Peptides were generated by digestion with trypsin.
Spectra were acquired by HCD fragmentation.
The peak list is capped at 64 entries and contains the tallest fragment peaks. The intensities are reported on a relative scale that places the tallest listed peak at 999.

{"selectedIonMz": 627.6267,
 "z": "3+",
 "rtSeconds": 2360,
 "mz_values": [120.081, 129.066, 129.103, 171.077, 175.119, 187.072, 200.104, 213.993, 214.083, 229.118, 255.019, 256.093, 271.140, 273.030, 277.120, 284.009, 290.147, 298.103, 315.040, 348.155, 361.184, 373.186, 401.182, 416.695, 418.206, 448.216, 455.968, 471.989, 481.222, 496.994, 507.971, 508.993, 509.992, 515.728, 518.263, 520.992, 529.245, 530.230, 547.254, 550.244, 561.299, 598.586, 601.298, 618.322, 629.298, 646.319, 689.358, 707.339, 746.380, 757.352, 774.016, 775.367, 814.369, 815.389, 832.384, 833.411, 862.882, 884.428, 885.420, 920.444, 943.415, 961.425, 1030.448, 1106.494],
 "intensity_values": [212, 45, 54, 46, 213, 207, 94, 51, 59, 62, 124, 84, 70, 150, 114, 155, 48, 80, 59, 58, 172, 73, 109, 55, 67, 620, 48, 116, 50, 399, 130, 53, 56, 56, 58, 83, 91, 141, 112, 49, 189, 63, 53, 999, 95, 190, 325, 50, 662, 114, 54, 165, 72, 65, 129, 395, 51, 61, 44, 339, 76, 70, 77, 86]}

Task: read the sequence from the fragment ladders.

The precursor sits at m/z 627.6267 with charge 3+, so the neutral mass is 1879.858 Da.

Reading the y ions from the C-terminus, with water plus a proton (19.018) as the start:
y1 175.119: +156.101 = R
y2 290.147: +115.028 = D
y3 361.184: +71.037 = A
y4 448.216: +87.032 = S
y5 561.299: +113.083 = L/I
y6 618.322: +57.023 = G
y7 689.358: +71.036 = A
y8 746.380: +57.022 = G
y9 833.411: +87.031 = S
y10 920.444: +87.033 = S
MH+ exceeds the last y ion by 960.42, corresponding to an unread stretch

Take a proton (1.007) as the start and read the b series from the N-terminus:
b2 200.104: +199.097 = a gap that fits A + Q (order open)
b3 271.140: +71.036 = A
b4 418.206: +147.066 = F
b5 547.254: +129.048 = E
b6 646.319: +99.065 = V
b7 775.367: +129.048 = E
b8 832.384: +57.017 = G
b9 961.425: +129.041 = E

Sequence with mass gaps: <199.097>AFEVEGESSGAGLSADR. L is written for L/I.

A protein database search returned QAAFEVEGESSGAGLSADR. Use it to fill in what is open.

QA weighs 199.096, for the gap of 199.097.
The peptide's calculated mass is 1879.855 Da.

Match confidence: 0.99
Matched peaks: immonium F = 120.08, internal-GA = 129.07, y1+ = 175.12, internal-EG = 187.07, b2+ = 200.10, internal-EV = 229.12, b3+ = 271.14, internal-FE = 277.12, y2+ = 290.15, internal-AFE = 348.16, y3+ = 361.18, b4-NH3+ = 401.18, b4+ = 418.21, y4+ = 448.22, b5-H2O+ = 529.25, b5-NH3+ = 530.23, b5+ = 547.25, y5+ = 561.30, y6-NH3+ = 601.30, y6+ = 618.32, b6-NH3+ = 629.30, b6+ = 646.32, y7+ = 689.36, y8+ = 746.38, b7-H2O+ = 757.35, b7+ = 775.37, b8-H2O+ = 814.37, b8+ = 832.38, y9+ = 833.41, y10+ = 920.44, b9-H2O+ = 943.42, b9+ = 961.43, b10-H2O+ = 1030.45